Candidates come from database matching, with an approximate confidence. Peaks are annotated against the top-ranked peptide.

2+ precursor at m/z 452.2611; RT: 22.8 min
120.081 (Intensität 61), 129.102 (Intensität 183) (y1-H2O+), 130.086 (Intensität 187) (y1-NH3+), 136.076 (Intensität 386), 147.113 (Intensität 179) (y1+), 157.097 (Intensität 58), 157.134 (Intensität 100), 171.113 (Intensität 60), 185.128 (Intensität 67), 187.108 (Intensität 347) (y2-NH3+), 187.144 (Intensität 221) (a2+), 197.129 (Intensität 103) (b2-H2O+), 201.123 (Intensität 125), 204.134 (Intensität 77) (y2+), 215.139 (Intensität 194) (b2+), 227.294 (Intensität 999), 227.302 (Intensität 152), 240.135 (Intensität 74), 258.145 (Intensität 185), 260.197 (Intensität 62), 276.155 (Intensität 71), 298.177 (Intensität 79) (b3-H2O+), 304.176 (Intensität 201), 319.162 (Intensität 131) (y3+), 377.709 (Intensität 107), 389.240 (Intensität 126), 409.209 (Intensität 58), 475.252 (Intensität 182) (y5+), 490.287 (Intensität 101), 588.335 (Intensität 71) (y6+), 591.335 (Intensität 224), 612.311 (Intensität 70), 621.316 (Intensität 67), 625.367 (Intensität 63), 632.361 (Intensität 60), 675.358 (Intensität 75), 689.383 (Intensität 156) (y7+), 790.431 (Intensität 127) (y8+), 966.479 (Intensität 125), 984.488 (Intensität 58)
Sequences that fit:
  LTTLGVDGK [99%]
Elemental formula: C39H70N10O14; Monoisotopic mass: 902.5073 Da; Intensity explained: 37%; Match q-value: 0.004; Taxon: Homo sapiens; Observed mass: 902.508 Da

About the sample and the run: Source species: Homo sapiens. Enzymatic digestion was performed using trypsin. Run on Orbitrap Exploris 480, fragmented with HCD.